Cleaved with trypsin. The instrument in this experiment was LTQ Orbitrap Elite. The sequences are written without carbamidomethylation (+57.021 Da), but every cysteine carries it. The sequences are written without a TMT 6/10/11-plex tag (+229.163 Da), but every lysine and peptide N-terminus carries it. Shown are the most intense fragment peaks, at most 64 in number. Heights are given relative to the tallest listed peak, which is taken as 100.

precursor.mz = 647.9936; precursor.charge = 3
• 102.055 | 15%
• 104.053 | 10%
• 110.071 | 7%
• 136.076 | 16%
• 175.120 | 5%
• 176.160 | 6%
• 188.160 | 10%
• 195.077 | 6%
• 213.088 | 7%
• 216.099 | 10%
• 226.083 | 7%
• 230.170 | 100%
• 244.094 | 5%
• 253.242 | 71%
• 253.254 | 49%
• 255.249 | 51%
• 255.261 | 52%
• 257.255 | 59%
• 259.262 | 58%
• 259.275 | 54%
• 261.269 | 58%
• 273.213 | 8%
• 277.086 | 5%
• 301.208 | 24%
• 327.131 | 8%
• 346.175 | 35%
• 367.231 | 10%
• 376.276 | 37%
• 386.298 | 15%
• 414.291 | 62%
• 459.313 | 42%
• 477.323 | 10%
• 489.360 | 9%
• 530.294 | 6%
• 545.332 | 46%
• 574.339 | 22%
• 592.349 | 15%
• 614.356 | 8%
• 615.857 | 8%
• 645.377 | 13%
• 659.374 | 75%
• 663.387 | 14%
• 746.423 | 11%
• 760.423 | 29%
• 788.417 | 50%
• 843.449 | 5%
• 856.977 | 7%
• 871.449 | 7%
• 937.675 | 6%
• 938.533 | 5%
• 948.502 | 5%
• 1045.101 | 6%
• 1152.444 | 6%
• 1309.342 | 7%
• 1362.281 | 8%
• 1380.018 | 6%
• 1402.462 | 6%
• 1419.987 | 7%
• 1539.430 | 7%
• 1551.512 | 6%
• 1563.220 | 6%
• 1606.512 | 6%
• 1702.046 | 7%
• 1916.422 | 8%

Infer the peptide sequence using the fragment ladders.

Precursor neutral mass is 1940.959 Da (m/z 647.9936, charge state 3+).

Take water plus a proton (19.018) as the start and read the y series from the C-terminus:
y1 376.276: +357.258 = K(+229.16)
y2 477.323: +101.047 = T
y3 592.349: +115.026 = D
y4 663.387: +71.038 = A
Whole peptide (MH+) minus the last y ion: 1278.58 = unidentified residues

b ions, from the N-terminus, starting at a proton (1.007):
b1 301.208: +300.201 = A with the terminal +229.16
b2 414.291: +113.083 = L/I
b3 545.332: +131.041 = M
b4 659.374: +114.042 = N
b5 788.417: +129.043 = E

Given the precursor mass, the b ion at 788.417 and the y ion at 663.387 break bonds that are 491.17 apart: unidentified residues

What the steps support is ALMNE[491.17 Da]ADTK; they leave the rest open. Leu and Ile weigh the same, so both are written L.

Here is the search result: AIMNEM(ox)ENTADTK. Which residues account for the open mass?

M(ox)ENT weighs 491.169, for the gap of 491.17.
Peptide mass: 1940.959 Da (calculated).

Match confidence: 99%
Marked peaks: 102.055 is E immonium, 104.053 is M immonium, 230.170 is intact tag, 273.213 is a1, 301.208 is b1, 376.276 is y1, 386.298 is a2, 414.291 is b2, 459.313 is y2-18, 477.323 is y2, 545.332 is b3, 574.339 is y3-18, 592.349 is y3, 645.377 is y4-18, 659.374 is b4, 663.387 is y4, 746.423 is y5-18, 760.423 is a5, 788.417 is b5, 871.449 is b6-64